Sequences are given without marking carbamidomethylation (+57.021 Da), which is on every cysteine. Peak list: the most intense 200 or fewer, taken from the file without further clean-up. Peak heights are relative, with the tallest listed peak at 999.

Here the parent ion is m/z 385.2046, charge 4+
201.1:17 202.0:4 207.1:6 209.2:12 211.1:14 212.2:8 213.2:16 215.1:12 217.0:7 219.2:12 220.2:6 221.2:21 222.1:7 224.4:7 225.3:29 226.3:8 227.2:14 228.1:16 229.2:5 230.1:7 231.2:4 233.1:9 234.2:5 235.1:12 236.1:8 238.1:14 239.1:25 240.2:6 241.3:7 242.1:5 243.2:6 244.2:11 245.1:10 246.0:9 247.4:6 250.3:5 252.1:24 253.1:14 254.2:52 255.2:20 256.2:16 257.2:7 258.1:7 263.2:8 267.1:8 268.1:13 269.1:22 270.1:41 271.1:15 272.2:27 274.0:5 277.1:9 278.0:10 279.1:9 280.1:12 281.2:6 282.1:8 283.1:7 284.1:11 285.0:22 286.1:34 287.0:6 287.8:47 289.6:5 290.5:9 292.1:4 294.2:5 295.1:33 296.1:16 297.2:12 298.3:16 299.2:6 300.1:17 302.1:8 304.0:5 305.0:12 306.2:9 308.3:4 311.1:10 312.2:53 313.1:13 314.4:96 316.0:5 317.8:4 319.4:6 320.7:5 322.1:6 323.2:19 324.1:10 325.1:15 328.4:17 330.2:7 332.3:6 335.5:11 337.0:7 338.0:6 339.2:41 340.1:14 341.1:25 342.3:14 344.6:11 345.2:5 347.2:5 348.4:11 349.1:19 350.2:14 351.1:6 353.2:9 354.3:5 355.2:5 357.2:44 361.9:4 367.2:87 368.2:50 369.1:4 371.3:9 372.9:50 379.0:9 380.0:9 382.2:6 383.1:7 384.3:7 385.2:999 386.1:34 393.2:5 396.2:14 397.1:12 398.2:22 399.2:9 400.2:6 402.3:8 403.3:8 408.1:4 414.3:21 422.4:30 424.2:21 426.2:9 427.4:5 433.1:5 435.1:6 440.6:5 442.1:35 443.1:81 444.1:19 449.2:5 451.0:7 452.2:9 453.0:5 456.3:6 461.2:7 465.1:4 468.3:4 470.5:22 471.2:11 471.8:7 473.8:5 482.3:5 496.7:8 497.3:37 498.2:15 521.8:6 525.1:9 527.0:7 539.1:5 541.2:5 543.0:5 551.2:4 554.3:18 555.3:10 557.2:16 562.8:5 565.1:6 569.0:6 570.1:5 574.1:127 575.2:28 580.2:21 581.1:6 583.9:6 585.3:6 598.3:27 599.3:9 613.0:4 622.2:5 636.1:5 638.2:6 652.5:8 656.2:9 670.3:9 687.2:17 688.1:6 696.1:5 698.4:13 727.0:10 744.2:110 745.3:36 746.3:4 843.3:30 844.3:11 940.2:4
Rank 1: GVKPDTPVGIMMHR
How sure: 99%
Other contenders: n/a
PTMs: none; Precursor mass error: -0.8 ppm; Intensity explained: 23%; Bond coverage: 10 of 13; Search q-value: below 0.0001; From protein: Plipastatin synthase subunit D (ppsD, P94459); Position in protein: 2579-2592; Measured neutral mass: 1536.789 Da
Assignments:
y2 +HR	312.2
y3 +M	443.1
y4 +M	574.1
y4++	287.8
y5 +I	687.2
y6 +G	744.2
y6++	372.9
y7 +V	843.3
y7++	422.4
y8+++ +P	314.4
b3 +GVK	285.0
b4 +P	382.2
b5 +D	497.3
b6 +T	598.3
b7++ +P	348.4
b7-H2O++	339.2
y3 isotope	444.1
b5 isotope	498.2
y4 isotope	575.2
b6 isotope	599.3
y5 isotope	688.1
y6 isotope	745.3
y7 isotope	844.3

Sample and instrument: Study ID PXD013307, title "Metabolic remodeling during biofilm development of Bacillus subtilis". The analysed material came from Bacillus subtilis subsp. subtilis NCIB 3610 = ATCC 6051 = DSM 10. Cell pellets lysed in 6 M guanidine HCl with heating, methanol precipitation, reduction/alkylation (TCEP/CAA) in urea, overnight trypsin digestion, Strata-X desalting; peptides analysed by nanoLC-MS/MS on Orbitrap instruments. Conditions of this sample: strain: NCIB 3610; material: pellicle biofilm cells; time: 28 h. The digest was prepared with trypsin. Precursor fragmentation: HCD. MS2 resolution: low (0.5 m/z tolerance).